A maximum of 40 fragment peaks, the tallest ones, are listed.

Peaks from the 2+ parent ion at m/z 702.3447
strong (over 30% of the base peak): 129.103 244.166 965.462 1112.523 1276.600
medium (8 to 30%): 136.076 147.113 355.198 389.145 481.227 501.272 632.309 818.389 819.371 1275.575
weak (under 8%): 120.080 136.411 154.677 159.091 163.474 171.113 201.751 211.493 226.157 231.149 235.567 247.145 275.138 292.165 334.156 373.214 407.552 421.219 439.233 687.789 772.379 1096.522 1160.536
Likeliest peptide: KYFFWMQEPK (0.99)
Mods: none; Chemical formula: C70H94N14O15S; Precursor error: +0.3 ppm; Matched intensity: 81%; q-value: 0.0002; Stretches of unproven order: none
Fragment assignments: 120.080 imm(F) | 129.103 y1-H2O | 136.076 imm(Y) | 147.113 y1 | 159.091 imm(W) | 226.157 y2-H2O | 244.166 y2 | 275.138 b2-NH3 | 292.165 b2 | 334.156 FW internal | 355.198 y3-H2O | 373.214 y3 | 421.219 b3-H2O | 439.233 b3 | 481.227 FFW internal | 501.272 y4 | 632.309 y5 | 772.379 b5 | 818.389 y6 | 965.462 y7 | 1112.523 y8 | 1160.536 b8 | 1275.575 y9

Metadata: Organisms in this study: Spodoptera frugiperda and Trichoplusia ni. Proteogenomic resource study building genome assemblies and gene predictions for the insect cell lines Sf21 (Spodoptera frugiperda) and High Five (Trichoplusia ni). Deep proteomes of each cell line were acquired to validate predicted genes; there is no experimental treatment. Experimental condition: strain: High Five; material: cells; extract: tryptic peptides, high pH reversed-phase prefractionated; method: MaxQuant Andromeda peak list, HCD FTMS. Digestion: trypsin. Fragment m/z values are singly charged equivalents where a charge could be assigned, and as recorded otherwise.